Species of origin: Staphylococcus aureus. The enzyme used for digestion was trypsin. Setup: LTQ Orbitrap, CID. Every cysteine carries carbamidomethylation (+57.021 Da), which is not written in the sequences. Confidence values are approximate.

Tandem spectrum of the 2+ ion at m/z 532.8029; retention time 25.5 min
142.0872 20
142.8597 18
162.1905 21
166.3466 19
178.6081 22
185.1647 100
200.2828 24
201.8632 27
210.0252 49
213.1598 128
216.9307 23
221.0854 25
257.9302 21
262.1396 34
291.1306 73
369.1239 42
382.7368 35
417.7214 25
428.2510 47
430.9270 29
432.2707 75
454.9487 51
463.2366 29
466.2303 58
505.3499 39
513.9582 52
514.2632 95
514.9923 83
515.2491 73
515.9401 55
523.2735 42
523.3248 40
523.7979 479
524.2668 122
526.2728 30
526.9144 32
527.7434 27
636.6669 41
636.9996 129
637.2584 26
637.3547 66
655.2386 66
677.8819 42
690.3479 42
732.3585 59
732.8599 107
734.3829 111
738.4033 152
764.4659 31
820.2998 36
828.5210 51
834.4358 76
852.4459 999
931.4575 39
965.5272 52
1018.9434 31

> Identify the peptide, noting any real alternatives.
1. VLNTLYVDK: firm

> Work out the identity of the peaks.
y7+ 852.45, precursor-H2O++ 523.80, y6+ 738.40, b2+ 213.16, y4+ 524.27, a2+ 185.16, y7-H2O+ 834.44, y5+ 637.35, y8+ 965.53, b4+ 428.25, b5-H2O+ 523.32, y2+ 262.14, y7-H2O++ 417.72